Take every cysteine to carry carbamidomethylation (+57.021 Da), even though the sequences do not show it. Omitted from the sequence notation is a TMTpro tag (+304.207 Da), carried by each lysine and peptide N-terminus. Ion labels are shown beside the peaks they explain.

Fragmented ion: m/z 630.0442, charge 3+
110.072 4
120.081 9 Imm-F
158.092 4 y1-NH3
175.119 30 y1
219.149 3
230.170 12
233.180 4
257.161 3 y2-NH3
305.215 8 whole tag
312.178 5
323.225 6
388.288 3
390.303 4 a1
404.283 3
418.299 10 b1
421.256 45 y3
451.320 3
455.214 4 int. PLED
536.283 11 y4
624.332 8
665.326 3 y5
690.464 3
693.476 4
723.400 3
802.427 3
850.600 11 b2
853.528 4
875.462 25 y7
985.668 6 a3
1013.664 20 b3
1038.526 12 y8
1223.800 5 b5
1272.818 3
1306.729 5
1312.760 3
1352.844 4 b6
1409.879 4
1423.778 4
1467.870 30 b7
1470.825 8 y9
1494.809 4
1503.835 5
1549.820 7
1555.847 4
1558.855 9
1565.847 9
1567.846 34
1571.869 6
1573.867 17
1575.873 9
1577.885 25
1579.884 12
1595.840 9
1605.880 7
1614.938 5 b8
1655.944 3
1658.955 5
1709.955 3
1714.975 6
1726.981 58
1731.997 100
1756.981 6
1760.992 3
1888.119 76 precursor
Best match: LKYPLEDFVR
Reliability: 0.99
Mods: only the fixed ones
Calculated monoisotopic mass: 1887.1115 Da
Precursor error: -0.4 ppm
Intensity explained: 43%
Precursor neutral mass: 1887.111 Da

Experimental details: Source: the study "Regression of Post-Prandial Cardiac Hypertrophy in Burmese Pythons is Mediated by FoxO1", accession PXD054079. Organism of origin: Python bivittatus. Experimental condition: material: heart ventricle tissue; mixed: pooled feeding timepoints (TMT multiplex). The proteins underwent trypsin digestion. MS used: Q Exactive HF-X. The software merged each recognised isotope cluster into one peak at charge 1.